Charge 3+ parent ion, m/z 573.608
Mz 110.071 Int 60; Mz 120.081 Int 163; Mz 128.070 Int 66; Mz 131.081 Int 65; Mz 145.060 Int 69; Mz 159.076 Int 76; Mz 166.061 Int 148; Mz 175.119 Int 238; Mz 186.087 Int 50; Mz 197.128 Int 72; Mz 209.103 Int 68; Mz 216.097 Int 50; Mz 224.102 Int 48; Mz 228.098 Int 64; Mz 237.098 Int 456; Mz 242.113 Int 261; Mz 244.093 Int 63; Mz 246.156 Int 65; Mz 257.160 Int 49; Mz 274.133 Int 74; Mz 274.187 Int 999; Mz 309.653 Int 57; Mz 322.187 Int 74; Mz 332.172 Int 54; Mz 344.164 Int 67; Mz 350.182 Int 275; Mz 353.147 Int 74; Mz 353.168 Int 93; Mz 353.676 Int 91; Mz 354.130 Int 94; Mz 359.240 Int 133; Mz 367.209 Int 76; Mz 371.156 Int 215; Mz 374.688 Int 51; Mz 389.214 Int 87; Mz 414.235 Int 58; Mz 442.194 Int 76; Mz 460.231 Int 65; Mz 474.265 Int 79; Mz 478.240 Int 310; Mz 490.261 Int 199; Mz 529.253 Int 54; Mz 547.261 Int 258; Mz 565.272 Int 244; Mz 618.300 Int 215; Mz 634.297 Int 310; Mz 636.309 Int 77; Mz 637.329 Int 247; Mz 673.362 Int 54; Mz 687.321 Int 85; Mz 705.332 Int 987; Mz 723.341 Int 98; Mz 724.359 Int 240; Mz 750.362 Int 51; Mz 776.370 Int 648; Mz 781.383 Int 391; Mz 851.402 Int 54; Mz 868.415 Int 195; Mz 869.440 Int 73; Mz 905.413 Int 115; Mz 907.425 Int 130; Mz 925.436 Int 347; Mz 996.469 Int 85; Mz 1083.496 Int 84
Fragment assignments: 175.12 = y1+ +R; 274.19 = y2+ +V; 389.21 = y3+ +D; 490.26 = y4+ +T; 637.33 = y5+ +F; 724.36 = y6+ +S; 781.38 = y7+ +G; 868.42 = y8+ +S; 925.44 = y9+ +G; 996.47 = y10+ +A; 1083.50 = y11+ +S; 166.06 = b1+ +(+27.99)-H; 237.10 = b2+ +A; 350.18 = b3+ +L; 478.24 = b4+ +Q; 565.27 = b5+ +S; 636.31 = b6+ +A; 723.34 = b7+ +S; 851.40 = b9+ +AG; 257.16 = y2-NH3+; 353.68 = y6-H2O++; 907.43 = y9-H2O+; 332.17 = b3-H2O+; 460.23 = b4-H2O+; 547.26 = b5-H2O+; 274.13 = b5-H2O++; 618.30 = b6-H2O+; 309.65 = b6-H2O++; 705.33 = b7-H2O+; 353.17 = b7-H2O++; 776.37 = b8-H2O+; 209.10 = a2+; 322.19 = a3+; 131.08 = int. SA-CO; 145.06 = int. GS; 159.08 = int. SA; 216.10 = int. QS; 110.07 = immonium H; 120.08 = immonium F
Possible sequences:
1) (+27.99)-HALQSASAGSGSFTDVR - strong
Modifications: formylation on the N-terminus | Matched intensity: 78% | Bond coverage: 16 of 16 | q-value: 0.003 | Protein: Fibronectin (Fn1, P11276) | Measured neutral mass: 1717.802 Da | Order taken from the database: none

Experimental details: This one is from Mus musculus. The sample: material: liver extracellular matrix scaffold; genotype: wild type (Mfap2+/+ littermate); treatment: carbon tetrachloride (CCl4) injection; time: 8 weeks of CCl4; extract: decellularized insoluble matrix, in-solution digest. The protein sample was treated with trypsin for digestion. Measured on LTQ Orbitrap Elite (HCD).